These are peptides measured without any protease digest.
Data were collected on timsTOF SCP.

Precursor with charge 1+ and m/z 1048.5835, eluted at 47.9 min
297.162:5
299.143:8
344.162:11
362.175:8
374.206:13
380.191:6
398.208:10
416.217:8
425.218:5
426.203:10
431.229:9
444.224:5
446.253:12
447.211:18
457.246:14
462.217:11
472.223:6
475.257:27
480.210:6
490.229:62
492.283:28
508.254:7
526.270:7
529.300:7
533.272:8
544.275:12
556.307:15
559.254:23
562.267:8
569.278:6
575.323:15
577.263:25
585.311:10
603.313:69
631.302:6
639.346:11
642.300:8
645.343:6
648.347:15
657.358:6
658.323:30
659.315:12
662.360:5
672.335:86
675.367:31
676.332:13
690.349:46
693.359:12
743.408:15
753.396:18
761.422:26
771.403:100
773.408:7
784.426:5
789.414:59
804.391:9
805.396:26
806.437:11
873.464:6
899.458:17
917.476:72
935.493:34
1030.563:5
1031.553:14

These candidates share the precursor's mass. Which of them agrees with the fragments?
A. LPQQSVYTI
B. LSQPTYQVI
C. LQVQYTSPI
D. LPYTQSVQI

LPYTQSVQI, labeled D.

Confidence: near certain
Peak labels: y4 = 446.253; y6 +TQ = 675.367; y8 +PY = 935.493; b3 +LPY = 374.206; b4 +T = 475.257; b5 +Q = 603.313; b6 +S = 690.349; b7 +V = 789.414; b8 +Q = 917.476; y5-H2O = 556.307; y6-H2O = 657.358; b4-H2O = 457.246; b5-H2O = 585.311; b6-H2O = 672.335; b7-H2O = 771.403; b8-H2O = 899.458; a5 = 575.323; a6 = 662.360; a7 = 761.422; precursor-H2O = 1030.563; precursor-NH3 = 1031.553; PYT-H2O internal = 344.162; PYT internal = 362.175; TQSV internal = 416.217; YTQS internal = 480.210; PYTQ internal = 490.229; PYTQS internal = 577.263; PYTQSV internal = 676.332